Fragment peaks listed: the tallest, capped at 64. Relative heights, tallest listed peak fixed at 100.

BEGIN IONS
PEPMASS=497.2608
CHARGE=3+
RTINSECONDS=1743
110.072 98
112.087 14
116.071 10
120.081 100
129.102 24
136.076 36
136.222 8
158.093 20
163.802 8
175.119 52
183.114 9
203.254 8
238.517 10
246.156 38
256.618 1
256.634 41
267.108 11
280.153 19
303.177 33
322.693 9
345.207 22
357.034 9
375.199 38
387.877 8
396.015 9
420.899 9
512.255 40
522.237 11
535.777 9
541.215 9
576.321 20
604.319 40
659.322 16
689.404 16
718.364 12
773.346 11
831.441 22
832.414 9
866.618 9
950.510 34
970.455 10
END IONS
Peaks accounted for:
| m/z | ion |
|---|---|
| 120.08 | imm. F |
| 110.07 | imm. H |
| 175.12 | y1 |
| 256.63 | y4++ |
| 604.32 | b5 |
| 512.26 | y4 |
| 246.16 | y2 |
| 375.20 | y3 |
| 136.08 | imm. Y |
| 831.44 | b7 |
| 576.32 | a5 |
| 158.09 | y1-NH3 |
| 659.32 | y5 |
| 112.09 | imm. R-NH3 |
| 267.11 | int(HE) |
Interpretation: LGRYNLNFHEAR 99%
Elemental formula: C66H100N22O18

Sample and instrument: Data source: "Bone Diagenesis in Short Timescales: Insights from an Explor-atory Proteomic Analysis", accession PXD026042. Sample: Rattus rattus. Digestion of the proteins employed trypsin. Tandem mass spectra were obtained on Q Exactive HF.